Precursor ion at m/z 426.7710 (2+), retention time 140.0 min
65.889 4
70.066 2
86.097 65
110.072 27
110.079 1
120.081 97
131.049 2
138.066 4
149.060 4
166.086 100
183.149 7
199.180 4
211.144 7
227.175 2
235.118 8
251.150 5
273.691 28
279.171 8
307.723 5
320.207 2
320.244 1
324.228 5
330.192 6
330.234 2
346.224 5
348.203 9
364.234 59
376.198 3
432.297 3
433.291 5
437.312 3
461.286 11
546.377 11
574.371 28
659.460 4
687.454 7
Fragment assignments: 166.086 = y(1) +F | 279.171 = y(2) +L | 227.175 = b(2) +LL | 364.234 = b(3) +H | 461.286 = b(4) +P | 574.371 = b(5) +I | 687.454 = b(6) +L | 346.224 = b(3)-H2O | 199.180 = a(2) | 433.291 = a(4) | 546.377 = a(5) | 659.460 = a(6) | 183.149 = int. PI-CO | 211.144 = int. PI | 235.118 = int. HP | 251.150 = int. LH | 324.228 = int. PIL | 348.203 = int. LHP | 70.066 = immonium P | 86.097 = immonium L/I | 110.072 = immonium H | 120.081 = immonium F
Interpretation: LLHPILF
Reliability: 0.95
Also possible: none close
Modifications: none; Theoretical neutral mass: 851.5269 Da; Precursor error: +0.6 ppm; Intensity explained: 87%; Precursor neutral mass: 851.527 Da; Cleavage: one end was not made by the enzyme; Residues whose order the peaks leave open: none

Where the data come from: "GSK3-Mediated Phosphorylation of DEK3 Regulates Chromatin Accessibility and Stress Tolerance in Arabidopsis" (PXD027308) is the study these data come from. Taxon: Arabidopsis thaliana. For digestion, trypsin was used. The peptide ions were fragmented by HCD; the mass spectrometer was Q Exactive.